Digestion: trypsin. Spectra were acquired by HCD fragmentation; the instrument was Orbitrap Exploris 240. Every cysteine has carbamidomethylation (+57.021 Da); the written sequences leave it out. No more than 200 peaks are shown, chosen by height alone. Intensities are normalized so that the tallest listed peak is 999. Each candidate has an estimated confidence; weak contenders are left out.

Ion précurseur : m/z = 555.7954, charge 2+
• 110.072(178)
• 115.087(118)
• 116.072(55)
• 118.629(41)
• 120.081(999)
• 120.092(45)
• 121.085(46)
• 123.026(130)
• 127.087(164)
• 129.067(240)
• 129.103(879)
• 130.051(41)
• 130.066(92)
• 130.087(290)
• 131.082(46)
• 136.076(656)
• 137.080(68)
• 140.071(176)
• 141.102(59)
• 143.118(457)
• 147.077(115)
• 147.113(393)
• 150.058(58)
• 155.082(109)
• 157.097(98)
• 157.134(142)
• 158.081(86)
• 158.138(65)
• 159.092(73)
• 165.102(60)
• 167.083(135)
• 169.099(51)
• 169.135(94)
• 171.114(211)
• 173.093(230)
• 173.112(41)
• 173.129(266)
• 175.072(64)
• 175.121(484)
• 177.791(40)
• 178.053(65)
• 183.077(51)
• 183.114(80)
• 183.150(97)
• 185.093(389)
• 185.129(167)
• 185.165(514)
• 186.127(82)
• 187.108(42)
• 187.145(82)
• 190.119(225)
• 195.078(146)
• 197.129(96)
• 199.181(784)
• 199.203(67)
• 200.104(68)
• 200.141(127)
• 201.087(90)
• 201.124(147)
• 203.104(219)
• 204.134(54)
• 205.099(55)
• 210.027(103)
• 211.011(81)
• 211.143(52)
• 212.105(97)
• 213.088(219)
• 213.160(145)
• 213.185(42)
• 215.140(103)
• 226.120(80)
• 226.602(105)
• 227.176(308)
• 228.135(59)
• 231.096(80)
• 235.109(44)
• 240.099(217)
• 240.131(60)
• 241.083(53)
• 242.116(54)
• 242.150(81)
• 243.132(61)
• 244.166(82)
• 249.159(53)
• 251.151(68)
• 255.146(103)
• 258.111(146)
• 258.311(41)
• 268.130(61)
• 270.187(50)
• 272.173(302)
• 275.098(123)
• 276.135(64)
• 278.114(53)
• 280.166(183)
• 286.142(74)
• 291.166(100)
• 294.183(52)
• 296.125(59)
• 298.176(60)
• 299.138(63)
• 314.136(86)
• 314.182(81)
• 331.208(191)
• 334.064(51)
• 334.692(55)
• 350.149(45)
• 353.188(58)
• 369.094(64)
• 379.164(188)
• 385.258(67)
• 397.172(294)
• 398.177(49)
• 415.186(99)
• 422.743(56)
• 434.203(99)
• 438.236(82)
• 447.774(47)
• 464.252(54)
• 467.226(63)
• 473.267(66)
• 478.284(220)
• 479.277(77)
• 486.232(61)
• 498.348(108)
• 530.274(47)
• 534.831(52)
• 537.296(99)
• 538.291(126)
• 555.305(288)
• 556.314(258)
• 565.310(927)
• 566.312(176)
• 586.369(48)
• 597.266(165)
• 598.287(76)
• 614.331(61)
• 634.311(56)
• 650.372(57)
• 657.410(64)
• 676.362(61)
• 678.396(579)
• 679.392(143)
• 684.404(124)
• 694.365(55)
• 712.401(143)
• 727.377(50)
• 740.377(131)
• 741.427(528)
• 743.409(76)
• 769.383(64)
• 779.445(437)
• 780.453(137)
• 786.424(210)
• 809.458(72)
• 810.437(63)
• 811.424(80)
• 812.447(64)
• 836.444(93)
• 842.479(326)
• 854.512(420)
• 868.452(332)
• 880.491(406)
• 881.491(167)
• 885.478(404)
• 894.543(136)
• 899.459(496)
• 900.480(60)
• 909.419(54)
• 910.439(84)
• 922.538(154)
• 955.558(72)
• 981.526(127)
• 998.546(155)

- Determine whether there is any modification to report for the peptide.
  No modification to report.

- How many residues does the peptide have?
  The peptide is 10 residues long.

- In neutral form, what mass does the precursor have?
  1109.576 Da [(m/z − 1.00728) × 2].

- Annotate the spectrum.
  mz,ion
120.081,imm(F)
121.085,imm(F) isotope
175.121,y1
203.104,a2
213.088,b2-H2O
231.096,b2
314.136,b3-H2O
314.182,y3-NH3
331.208,y3
415.186,b4-H2O
478.284,y4
565.310,y5
566.312,y5 isotope
678.396,y6
779.445,y7
780.453,y7 isotope
880.491,y8
881.491,y8 isotope
981.526,y9

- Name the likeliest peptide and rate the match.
  #1 ETTTLSFGVR: secure, 99%

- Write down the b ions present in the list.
  b2.

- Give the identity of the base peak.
  That's imm(F) at m/z 120.081, in other words the immonium ion of phenylalanine.